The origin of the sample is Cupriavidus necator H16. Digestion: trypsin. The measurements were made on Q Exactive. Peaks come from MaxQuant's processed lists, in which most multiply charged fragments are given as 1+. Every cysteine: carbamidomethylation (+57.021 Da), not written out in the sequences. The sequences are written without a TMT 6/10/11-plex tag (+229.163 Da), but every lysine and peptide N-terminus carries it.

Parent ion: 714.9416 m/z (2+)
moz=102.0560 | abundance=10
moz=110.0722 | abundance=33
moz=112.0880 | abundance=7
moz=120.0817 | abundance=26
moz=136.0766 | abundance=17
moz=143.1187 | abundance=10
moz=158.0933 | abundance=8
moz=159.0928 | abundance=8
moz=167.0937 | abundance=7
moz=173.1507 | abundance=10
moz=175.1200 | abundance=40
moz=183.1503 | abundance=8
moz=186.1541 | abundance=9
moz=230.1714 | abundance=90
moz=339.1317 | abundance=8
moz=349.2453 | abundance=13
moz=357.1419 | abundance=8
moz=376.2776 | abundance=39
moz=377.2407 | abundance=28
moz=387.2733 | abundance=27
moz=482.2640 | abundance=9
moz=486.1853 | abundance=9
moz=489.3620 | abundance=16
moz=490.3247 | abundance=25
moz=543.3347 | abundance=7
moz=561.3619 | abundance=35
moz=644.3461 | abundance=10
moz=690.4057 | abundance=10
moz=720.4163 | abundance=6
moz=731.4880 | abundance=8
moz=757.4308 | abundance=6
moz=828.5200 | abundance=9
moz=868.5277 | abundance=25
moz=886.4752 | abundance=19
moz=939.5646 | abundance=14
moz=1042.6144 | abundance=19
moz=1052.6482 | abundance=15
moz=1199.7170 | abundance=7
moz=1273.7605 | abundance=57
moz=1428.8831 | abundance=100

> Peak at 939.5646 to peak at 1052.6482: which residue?
The spacing comes out at 113.0836. That corresponds to leucine or isoleucine (L/I), residue mass 113.0841.

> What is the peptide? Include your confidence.
FLAPLGVDVIR [99%]

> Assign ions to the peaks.
y1 at 175.12, y3 at 387.27, y8 at 868.53, y9 at 939.56, y10 at 1052.65, b1 at 377.24, b2 at 490.32, b3 at 561.36, b6 at 828.52, b8 at 1042.61, y1-17 at 158.09, a1 at 349.25, parent at 1428.88, int. PLGVD at 482.26, Imm-R-17 at 112.09, Imm-F at 120.08, intact tag at 230.17

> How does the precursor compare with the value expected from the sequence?
Compared with the calculated m/z (714.9424), the error amounts to -1.2 ppm.

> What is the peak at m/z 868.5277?
m/z 868.5277 corresponds to y8, i.e. the last 8 residues (PLGVDVIR), charge 1+.

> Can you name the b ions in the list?
b1, b2, b3, b6 and b8.